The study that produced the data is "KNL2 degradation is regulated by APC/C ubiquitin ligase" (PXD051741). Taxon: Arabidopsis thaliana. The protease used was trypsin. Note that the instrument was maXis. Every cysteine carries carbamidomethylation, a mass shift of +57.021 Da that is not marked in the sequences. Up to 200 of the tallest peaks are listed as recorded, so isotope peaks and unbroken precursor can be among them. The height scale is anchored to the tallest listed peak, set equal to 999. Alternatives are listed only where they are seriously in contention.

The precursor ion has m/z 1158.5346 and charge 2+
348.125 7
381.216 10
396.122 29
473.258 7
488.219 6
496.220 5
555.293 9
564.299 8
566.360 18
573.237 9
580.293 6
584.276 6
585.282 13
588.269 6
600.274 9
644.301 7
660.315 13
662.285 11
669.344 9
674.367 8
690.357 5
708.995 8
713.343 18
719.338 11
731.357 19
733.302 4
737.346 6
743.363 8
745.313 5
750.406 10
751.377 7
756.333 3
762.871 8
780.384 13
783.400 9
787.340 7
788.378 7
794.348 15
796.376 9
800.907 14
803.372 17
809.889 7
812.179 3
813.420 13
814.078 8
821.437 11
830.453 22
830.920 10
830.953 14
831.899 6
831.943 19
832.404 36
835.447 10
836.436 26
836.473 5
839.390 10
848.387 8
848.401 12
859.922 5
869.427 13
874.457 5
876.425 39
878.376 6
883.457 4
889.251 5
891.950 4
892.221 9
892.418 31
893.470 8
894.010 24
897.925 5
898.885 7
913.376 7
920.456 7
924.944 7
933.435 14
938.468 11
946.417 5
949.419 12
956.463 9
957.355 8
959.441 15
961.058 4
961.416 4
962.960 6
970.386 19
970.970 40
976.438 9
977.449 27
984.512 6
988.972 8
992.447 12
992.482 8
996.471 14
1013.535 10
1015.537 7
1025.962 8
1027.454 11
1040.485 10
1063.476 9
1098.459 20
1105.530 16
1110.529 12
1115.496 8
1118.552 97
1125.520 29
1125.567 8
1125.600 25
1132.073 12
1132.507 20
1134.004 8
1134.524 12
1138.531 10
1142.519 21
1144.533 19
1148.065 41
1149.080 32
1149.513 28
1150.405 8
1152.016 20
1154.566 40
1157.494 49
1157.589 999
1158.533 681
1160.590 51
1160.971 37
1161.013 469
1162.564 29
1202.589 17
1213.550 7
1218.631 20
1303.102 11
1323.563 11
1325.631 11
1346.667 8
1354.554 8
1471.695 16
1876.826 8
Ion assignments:
* 381.216 = y3 +SFK
* 913.376 = y8
* 970.386 = y9 +G
* 1098.459 = y10 +Q
* 1471.695 = y13 +FLL
* 992.447 = b10
* 1105.530 = b11 +L
* 1218.631 = b12 +L
* 1346.667 = b13 +Q
* 762.871 = y14-18(2+)
* 756.333 = b8-18
* 1149.513 = p-18(2+)
* 1158.533 = p(2+)
Assignment: LGQAAM(+15.99)GEAFLLQGGDCAESFK
Assignment confidence: probable
Mods: oxidation on M6 | Precursor mass error: -0.7 ppm | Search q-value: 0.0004 | Order taken from the database: L1-A9, G15-E19, S20-K22